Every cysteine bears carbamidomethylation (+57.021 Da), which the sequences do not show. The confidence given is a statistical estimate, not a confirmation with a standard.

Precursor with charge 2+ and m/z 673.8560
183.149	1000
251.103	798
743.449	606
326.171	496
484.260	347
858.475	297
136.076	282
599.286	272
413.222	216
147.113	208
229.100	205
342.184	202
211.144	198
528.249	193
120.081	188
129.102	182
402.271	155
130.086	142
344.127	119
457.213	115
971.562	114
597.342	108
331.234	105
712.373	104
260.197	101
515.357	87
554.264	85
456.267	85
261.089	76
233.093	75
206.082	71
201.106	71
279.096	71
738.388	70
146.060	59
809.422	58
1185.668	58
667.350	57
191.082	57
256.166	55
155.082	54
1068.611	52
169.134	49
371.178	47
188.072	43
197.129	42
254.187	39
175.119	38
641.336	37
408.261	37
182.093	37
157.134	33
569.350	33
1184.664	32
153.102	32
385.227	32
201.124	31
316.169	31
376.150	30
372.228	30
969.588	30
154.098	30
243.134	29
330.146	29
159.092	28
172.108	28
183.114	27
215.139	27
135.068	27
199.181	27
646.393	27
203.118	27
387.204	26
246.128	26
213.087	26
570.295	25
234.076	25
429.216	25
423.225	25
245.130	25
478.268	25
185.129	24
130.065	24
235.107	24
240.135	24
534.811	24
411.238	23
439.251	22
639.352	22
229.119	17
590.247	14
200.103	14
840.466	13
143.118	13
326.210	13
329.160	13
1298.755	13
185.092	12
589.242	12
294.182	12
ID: DYPIDPMLAAIK - 99%
Mods: none
Monoisotopic mass: 1345.6952 Da
Precursor error: +1.7 ppm
Explained intensity: 56%
Cleavages seen: 10 of 11
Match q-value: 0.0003
Protein match: Serine protease (TDE_1728, Q73LY4)
Species: Treponema denticola
Neutral mass: 1345.697 Da
Order taken from the database: D1-Y2
Peak annotations:
147.113: y1 +K
260.197: y2 +I
331.234: y3 +A
402.271: y4 +A
515.357: y5 +L
646.393: y6 +M
743.449: y7 +P
372.228: y7++
858.475: y8 +D
971.562: y9 +I
1068.611: y10 +P
534.811: y10++
279.096: b2 +DY
376.150: b3 +P
129.102: y1-H2O
130.086: y1-NH3
840.466: y8-H2O
261.089: b2-H2O
251.103: a2
256.166: LAA internal
316.169: MLA internal
326.171: PID internal
342.184: PML internal
344.127: DPM internal
387.204: MLAA internal
413.222: PMLA internal
423.225: PIDP internal
457.213: IDPM internal
484.260: PMLAA internal
554.264: PIDPM internal
597.342: PMLAAI internal
667.350: PIDPML internal
136.076: imm(Y)

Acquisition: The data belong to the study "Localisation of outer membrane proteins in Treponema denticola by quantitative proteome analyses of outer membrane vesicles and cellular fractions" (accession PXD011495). Derived from Treponema denticola ATCC 35405. Sample conditions: strain: ATCC 35405. Peptides were produced with trypsin as the protease. Mass spectrometer Q Exactive, fragmentation HCD.